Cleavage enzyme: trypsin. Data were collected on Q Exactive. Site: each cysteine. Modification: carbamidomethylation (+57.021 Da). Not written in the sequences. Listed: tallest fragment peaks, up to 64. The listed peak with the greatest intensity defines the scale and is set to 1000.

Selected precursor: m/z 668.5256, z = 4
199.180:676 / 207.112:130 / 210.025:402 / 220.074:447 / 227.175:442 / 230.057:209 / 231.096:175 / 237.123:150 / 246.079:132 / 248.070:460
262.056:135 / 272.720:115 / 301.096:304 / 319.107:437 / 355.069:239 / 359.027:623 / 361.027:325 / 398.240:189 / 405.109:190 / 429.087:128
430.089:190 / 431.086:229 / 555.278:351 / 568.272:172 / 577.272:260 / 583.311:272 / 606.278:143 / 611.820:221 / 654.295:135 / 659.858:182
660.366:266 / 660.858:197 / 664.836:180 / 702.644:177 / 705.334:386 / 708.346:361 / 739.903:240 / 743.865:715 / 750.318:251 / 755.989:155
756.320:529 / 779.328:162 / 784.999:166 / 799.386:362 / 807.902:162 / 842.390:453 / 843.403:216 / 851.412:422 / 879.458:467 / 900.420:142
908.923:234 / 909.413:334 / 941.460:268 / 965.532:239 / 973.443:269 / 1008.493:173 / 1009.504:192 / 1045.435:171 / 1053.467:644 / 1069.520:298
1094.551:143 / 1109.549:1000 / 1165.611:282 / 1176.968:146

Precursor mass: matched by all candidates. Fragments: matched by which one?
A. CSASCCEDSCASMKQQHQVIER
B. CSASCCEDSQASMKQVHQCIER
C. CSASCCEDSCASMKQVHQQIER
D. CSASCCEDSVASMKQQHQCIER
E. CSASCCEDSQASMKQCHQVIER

CSASCCEDSQASMKQVHQCIER, choice B. Tally of matched b and y ions: 11 for A, 19 for B, 11 for C, 14 for D and 16 for E.

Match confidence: very strong, 99%
Fragment assignments: {"y12++": 743.865, "y17++": 1053.467, "b2": 248.070, "y6": 842.390, "a2": 220.074, "b3": 319.107, "y14++": 851.412, "y5": 705.334, "y13-NH3++": 799.386, "y11++": 708.346, "b3-H2O": 301.096, "y8": 1069.520, "y16++": 973.443, "y7": 941.460, "y4": 577.272, "y15++": 908.923, "b2-H2O": 230.057, "int. CED": 405.109, "y10++": 664.836, "y17+++": 702.644, "y19+++": 784.999, "y13++": 807.902, "y18+++": 755.989, "y15+++": 606.278, "y15-NH3++": 900.420}